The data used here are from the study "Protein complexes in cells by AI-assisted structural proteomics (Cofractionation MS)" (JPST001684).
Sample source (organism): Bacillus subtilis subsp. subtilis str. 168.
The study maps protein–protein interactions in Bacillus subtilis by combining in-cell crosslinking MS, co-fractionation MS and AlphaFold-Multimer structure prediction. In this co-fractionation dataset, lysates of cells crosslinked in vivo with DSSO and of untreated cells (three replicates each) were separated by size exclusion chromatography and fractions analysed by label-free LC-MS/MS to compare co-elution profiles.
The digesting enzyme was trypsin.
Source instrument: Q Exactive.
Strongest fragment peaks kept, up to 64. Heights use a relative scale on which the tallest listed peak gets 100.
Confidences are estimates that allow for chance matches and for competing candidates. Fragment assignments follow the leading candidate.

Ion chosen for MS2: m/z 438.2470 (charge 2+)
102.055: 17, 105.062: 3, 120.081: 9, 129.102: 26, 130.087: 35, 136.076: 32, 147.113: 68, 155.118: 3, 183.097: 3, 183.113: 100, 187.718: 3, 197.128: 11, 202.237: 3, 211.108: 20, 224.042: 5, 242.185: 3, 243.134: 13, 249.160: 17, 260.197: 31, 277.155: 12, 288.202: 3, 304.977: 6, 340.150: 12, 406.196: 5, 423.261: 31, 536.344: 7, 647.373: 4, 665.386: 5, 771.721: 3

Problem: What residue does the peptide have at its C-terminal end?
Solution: It is lysine (K).

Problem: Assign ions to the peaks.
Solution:
* 147.113 = y1+ +K
* 260.197 = y2+ +I
* 423.261 = y3+ +Y
* 536.344 = y4+ +L
* 665.386 = y5+ +E
* 211.108 = b2+ +(pyro)-QV
* 340.150 = b3+ +E
* 129.102 = y1-H2O+
* 130.087 = y1-NH3+
* 242.185 = y2-H2O+
* 647.373 = y5-H2O+
* 183.113 = a2+
* 243.134 = internal EL
* 249.160 = internal LY-CO
* 277.155 = internal LY
* 406.196 = internal ELY
* 102.055 = imm E
* 136.076 = imm Y

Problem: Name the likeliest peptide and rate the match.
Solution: (pyro)-QVELYIK, probability 0.99

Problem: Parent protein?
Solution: Valine--tRNA ligase (valS, Q05873), residues 751 to 757.